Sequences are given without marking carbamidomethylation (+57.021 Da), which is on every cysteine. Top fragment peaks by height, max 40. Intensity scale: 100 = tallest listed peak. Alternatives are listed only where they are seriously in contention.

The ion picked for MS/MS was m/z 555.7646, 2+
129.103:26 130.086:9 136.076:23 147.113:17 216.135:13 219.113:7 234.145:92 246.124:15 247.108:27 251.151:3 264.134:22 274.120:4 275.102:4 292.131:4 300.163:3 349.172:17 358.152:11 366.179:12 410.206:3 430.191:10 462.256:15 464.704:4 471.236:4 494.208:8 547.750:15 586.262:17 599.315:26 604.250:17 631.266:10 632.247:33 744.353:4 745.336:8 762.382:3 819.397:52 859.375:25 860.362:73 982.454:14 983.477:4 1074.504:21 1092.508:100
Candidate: QYGYHLDSK
Confidence: very strong
Theoretical neutral mass: 1109.5142 Da
Error: +0.4 ppm
Backbone bonds with an ion: 8 of 8
From protein: Mitochondrial import inner membrane translocase subunit TIM44 (LOC113495777, A0A7E5VQA4)
Location: 346-354
Residues whose order the peaks leave open: none
Marked peaks: 234.145 [y2] | 860.362 [b7-NH3] | 819.397 [y7] | 632.247 [b5-NH3] | 129.103 [y1-H2O] | 599.315 [y5] | 859.375 [b7-H2O] | 136.076 [imm. Y] | 264.134 [a2] | 147.113 [y1] | 349.172 [y3] | 462.256 [y4] | 982.454 [y8] | 216.135 [y2-H2O] | 366.179 [int. HLD] | 358.152 [int. GYH] | 430.191 [b7-H2O^2+] | 631.266 [b5-H2O] | 130.086 [y1-NH3] | 745.336 [b6-NH3] | 494.208 [b4-H2O] | 292.131 [b2] | 275.102 [b2-NH3] | 274.120 [b2-H2O] | 744.353 [b6-H2O] | 471.236 [int. GYHL] | 762.382 [y6] | 300.163 [y5^2+] | 410.206 [y7^2+] | 251.151 [int. HL]

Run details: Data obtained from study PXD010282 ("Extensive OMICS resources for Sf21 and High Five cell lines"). Species listed for the study: Spodoptera frugiperda and Trichoplusia ni. Conditions of this sample: strain: High Five; material: cells; extract: tryptic peptides, high pH reversed-phase prefractionated; method: MaxQuant Andromeda peak list, HCD FTMS. Digestion: trypsin. Fragment m/z values are singly charged equivalents where a charge could be assigned, and as recorded otherwise.